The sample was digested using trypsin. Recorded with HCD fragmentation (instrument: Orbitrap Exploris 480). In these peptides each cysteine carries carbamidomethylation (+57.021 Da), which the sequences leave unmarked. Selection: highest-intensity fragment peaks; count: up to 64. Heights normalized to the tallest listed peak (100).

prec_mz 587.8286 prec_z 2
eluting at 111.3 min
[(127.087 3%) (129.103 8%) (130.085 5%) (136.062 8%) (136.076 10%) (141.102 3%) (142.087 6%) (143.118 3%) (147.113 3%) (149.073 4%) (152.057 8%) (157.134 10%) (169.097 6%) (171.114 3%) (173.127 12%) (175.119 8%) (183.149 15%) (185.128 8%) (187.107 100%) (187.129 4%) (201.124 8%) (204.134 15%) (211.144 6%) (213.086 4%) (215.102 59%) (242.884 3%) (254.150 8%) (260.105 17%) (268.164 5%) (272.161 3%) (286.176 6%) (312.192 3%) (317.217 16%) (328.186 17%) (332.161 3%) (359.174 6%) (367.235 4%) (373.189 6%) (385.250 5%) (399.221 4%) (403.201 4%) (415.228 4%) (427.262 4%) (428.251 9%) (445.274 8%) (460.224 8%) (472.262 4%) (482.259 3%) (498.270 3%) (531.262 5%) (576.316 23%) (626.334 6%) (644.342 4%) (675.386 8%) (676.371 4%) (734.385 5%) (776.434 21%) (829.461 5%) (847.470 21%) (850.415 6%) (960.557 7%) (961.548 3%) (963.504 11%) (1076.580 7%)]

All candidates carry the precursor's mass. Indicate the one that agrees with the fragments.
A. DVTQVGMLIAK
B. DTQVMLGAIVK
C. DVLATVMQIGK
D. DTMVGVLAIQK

C

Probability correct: 0.99
Marked peaks:
ion	m/z
y1	147.11
y2	204.13
y3	317.22
y4	445.27
y5	576.32
y6	675.39
y7	776.43
y8	847.47
y9	960.56
b2	215.10
b3	328.19
b4	399.22
y1-H2O	129.10
y1-NH3	130.09
y4-NH3	428.25
y8-H2O	829.46
y8-H2O^2	415.23
y9-NH3^2	472.26
b5-H2O	482.26
a2	187.11
int. IG-CO	143.12
int. LA-CO	157.13
int. IG	171.11
int. TV-CO	173.13
int. LA	185.13
int. TV	201.12
int. ATV-H2O	254.15
int. MQ	260.11
int. LAT-H2O	268.16
int. ATV	272.16
int. LAT	286.18
int. TVM	332.16
int. VMQ	359.17
int. MQI	373.19
int. ATVM	403.20
int. TVMQ	460.22